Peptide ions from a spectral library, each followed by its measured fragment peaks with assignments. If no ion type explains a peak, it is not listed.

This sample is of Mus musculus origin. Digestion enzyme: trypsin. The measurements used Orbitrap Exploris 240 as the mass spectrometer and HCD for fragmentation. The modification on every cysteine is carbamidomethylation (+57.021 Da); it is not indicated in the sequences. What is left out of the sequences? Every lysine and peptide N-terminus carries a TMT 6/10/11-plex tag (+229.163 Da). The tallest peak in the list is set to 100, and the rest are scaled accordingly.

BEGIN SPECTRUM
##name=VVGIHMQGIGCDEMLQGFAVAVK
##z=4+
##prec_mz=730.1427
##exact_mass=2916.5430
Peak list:
- 110.0712 -- 16 <imm. H>
- 120.0807 -- 48 <imm. F>
- 230.1698 -- 23 <whole tag>
- 368.2391 -- 10 <b5²⁺>
- 376.2756 -- 48 <y1>
- 475.3440 -- 43 <y2>
- 497.7885 -- 9 <b7²⁺>
- 526.2996 -- 20 <b8²⁺>
- 546.3810 -- 62 <y3>
- 582.8414 -- 20 <b9²⁺>
- 598.4122 -- 13 <b4>
- 611.3525 -- 11 <b10²⁺>
- 645.4496 -- 31 <y4>
- 691.3672 -- 10 <b11²⁺>
- 716.4858 -- 20 <y5>
- 735.4711 -- 13 <b5>
- 748.8806 -- 37 <b12²⁺>
- 813.4022 -- 100 <b13²⁺>
- 878.9224 -- 39 <b14²⁺>
- 920.5770 -- 10 <y7>
- 935.4599 -- 8 <b15²⁺>
- 994.5721 -- 8 <b7>
END SPECTRUM
Conf.: near certain

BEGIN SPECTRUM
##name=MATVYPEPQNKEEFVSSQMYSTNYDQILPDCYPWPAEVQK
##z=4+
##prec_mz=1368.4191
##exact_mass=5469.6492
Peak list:
- 213.0870 -- 8 <internal-PD>
- 216.0978 -- 9 <internal-SQ>
- 230.1700 -- 17 <whole tag>
- 256.1443 -- 10 <internal-PW-CO>
- 284.1396 -- 10 <internal-PW>
- 373.1177 -- 23 <internal-PDC>
- 376.2751 -- 13 <y1>
- 432.2473 -- 8 <b2>
- 450.7712 -- 13 <y6²⁺>
- 504.3344 -- 17 <y2>
- 533.2961 -- 19 <b3>
- 536.1801 -- 13 <internal-PDCY>
- 603.4017 -- 21 <y3>
- 632.3635 -- 36 <b4>
- 732.4455 -- 9 <y4>
- 795.4265 -- 50 <b5>
- 859.4692 -- 8 <b11²⁺>
- 900.5347 -- 100 <y6>
- 988.5125 -- 16 <b13²⁺>
- 1021.5225 -- 19 <b7>
- 1062.0469 -- 14 <b14²⁺>
- 1062.5513 -- 23 <b14²⁺ 13C>
- 1086.6144 -- 8 <y7>
- 1111.5822 -- 24 <b15²⁺>
- 1155.0988 -- 11 <b16²⁺>
- 1183.6687 -- 58 <y8>
- 1190.1106 -- 8 <b17-NH3²⁺>
- 1198.6177 -- 7 <b17²⁺>
- 1262.6448 -- 10 <b18²⁺>
- 1263.1478 -- 17 <b18²⁺ 13C>
- 1328.1619 -- 11 <b19²⁺>
- 1328.6605 -- 20 <b19²⁺ 13C>
- 1718.8395 -- 22 <y12>
END SPECTRUM
Conf.: near certain

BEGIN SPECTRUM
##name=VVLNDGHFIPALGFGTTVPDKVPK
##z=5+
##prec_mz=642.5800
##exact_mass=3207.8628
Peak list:
- 110.0711 -- 10 <imm. H>
- 120.0806 -- 42 <imm. F>
- 169.0968 -- 6 <internal-PA>
- 230.1698 -- 8 <whole tag>
- 465.3304 -- 21 <y4²⁺>
- 473.3278 -- 28 <y2>
- 482.7735 -- 37 <b7²⁺>
- 556.3076 -- 38 <b8²⁺>
- 570.3438 -- 4 <internal-PDK>
- 571.3701 -- 100 <y6²⁺>
- 612.8497 -- 38 <b9²⁺>
- 620.9042 -- 9 <y7²⁺>
- 669.4121 -- 8 <internal-VPDK>
- 671.4272 -- 8 <y8²⁺>
- 696.8941 -- 18 <b11²⁺>
- 721.9517 -- 4 <y9²⁺>
- 750.4620 -- 6 <y10²⁺>
- 753.4358 -- 4 <b12²⁺>
- 770.4612 -- 5 <b5>
- 781.9469 -- 15 <b13²⁺>
- 827.4810 -- 10 <b6>
- 964.5406 -- 5 <b7>
- 1111.6086 -- 7 <b8>
- 1224.6929 -- 11 <b9>
END SPECTRUM
Conf.: near certain

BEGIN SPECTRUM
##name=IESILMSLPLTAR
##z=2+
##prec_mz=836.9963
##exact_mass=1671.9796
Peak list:
- 175.1186 -- 36 <y1>
- 230.1698 -- 100 <whole tag>
- 315.2588 -- 26 <a1>
- 343.2536 -- 26 <b1>
- 472.2959 -- 29 <b2>
- 540.3123 -- 18 <y5-NH3>
- 557.3393 -- 20 <y5>
- 559.3281 -- 32 <b3>
- 672.4119 -- 38 <b4>
- 785.4960 -- 42 <b5>
- 888.4918 -- 18 <y8>
- 916.5361 -- 25 <b6>
- 985.5569 -- 23 <b7-H2O>
- 1001.5800 -- 27 <y9>
- 1003.5678 -- 39 <b7>
- 1098.6421 -- 18 <b8-H2O>
- 1201.6968 -- 38 <y11>
- 1330.7382 -- 47 <y12>
END SPECTRUM
Conf.: near certain